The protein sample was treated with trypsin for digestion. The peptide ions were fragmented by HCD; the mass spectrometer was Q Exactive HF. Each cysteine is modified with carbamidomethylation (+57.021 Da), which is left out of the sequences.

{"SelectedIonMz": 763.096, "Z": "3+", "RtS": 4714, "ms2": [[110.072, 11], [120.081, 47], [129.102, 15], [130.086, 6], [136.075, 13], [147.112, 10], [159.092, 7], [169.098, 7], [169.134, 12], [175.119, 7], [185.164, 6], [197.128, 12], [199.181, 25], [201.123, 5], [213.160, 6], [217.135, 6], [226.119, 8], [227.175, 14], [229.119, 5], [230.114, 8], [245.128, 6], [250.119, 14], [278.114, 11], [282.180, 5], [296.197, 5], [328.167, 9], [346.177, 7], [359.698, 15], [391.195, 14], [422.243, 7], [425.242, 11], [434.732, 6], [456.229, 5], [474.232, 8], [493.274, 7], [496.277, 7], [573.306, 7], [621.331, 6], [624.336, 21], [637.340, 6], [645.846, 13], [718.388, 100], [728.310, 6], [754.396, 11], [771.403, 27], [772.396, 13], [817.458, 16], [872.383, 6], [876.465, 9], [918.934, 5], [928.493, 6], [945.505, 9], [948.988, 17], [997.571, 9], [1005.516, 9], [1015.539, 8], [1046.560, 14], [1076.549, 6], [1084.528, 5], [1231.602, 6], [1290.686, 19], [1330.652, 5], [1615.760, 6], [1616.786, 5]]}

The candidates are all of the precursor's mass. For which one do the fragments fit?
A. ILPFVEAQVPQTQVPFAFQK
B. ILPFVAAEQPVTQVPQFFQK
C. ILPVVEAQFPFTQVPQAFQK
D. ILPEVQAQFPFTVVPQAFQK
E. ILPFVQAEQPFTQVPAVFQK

Answer: C, ILPVVEAQFPFTQVPQAFQK. The b and y ion matches total 7 for A, 3 for B, 13 for C, 8 for D and 3 for E.

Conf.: 0.90
Peaks accounted for: 120.081 -> F immonium, 129.102 -> y1-H2O, 130.086 -> y1-NH3, 147.112 -> y1, 169.134 -> PV-CO internal, 197.128 -> PV internal, 199.181 -> a2, 201.123 -> VE-CO internal, 217.135 -> FP-CO internal, 226.119 -> PQ internal, 227.175 -> b2, 229.119 -> VE internal, 230.114 -> TQ internal, 245.128 -> FP internal, 296.197 -> PVV internal, 328.167 -> PFT-H2O internal, 346.177 -> PFT internal, 359.698 -> y6(2+), 422.243 -> y3, 425.242 -> PVVE internal, 474.232 -> PFTQ internal, 493.274 -> y4, 496.277 -> PVVEA internal, 573.306 -> PFTQV internal, 621.331 -> y5, 624.336 -> PVVEAQ internal, 637.340 -> y11-NH3(2+), 645.846 -> y11(2+), 718.388 -> y6, 817.458 -> y7, 928.493 -> y8-NH3, 945.505 -> y8, 997.571 -> b9, 1046.560 -> y9, 1290.686 -> y11